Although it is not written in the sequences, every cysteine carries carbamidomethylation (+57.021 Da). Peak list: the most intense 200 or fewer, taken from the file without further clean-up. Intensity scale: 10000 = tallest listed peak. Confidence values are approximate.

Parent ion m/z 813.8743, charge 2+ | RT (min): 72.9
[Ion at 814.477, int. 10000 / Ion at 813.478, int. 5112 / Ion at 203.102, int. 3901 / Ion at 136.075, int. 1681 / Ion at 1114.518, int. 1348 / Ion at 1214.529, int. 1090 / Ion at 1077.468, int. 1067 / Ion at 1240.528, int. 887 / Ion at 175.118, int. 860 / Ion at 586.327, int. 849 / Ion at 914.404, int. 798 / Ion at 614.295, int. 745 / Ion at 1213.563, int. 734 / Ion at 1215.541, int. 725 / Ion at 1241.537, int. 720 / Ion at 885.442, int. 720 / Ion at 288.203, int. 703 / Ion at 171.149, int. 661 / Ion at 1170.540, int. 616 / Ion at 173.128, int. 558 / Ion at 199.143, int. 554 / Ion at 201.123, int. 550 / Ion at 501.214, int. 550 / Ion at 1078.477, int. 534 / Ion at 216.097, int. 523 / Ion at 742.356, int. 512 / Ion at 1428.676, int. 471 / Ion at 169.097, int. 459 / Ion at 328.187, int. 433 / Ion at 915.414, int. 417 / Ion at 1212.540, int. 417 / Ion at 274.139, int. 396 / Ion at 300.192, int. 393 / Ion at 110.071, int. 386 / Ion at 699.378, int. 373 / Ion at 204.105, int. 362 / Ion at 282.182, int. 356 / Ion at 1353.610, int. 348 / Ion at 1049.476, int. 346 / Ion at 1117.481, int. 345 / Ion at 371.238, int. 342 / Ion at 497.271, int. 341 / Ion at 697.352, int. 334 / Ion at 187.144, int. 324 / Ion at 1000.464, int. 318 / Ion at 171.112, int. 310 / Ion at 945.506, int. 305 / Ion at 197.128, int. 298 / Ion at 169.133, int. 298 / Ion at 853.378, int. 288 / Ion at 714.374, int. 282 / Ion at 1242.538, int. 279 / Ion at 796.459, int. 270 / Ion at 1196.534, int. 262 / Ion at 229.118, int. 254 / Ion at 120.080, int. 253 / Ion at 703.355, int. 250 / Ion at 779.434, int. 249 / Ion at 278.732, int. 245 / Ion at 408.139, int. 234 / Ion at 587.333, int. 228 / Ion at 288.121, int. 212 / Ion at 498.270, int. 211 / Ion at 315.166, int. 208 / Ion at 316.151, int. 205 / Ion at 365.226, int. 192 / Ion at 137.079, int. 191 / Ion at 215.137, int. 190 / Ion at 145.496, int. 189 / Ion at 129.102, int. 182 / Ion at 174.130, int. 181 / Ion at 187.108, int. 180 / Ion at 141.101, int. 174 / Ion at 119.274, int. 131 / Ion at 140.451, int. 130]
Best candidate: SFEHLQGDYYIAPS
Posterior probability: 99%
PTMs: none | Molecular formula: C75H103N17O24 | Calculated monoisotopic mass: 1625.7362 Da | Explained intensity: 30% | Backbone bonds with an ion: 8 of 13 | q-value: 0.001 | Peptide ends: one end was not made by the enzyme | Residues the ladder does not order: S1-H4, G7-D8, P13-S14
Assigned peaks:
  203.102 y2+
  136.075 imm Y
  1077.468 b9+
  1240.528 b10+
  914.404 b8+
  614.295 b5+
  1241.537 b10+ isotope
  501.214 b4+
  1078.477 b9+ isotope
  742.356 b6+
  915.414 b8+ isotope
  1212.540 a10+
  274.139 y3+
  110.071 imm H
  204.105 y2+ isotope
  282.182 internal IAP
  1353.610 b11+
  1049.476 a9+
  1242.538 b10+ 2nd isotope
  120.080 imm F
  137.079 imm Y isotope

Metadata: The sample was sourced from Arabidopsis thaliana. The sample: genotype: PRR9:PRR9-GFP transgenic; material: seedlings; treatment: blue light 40 µmol m-2 s-1; time: 5 h blue light from ZT0 (ZT5); medium: MS medium with 3% sucrose; extract: GFP-Trap immunoprecipitation of PRR9-GFP, on-bead trypsin digest. Peptides were generated by digestion with trypsin. Instrument: Orbitrap Fusion Lumos, HCD.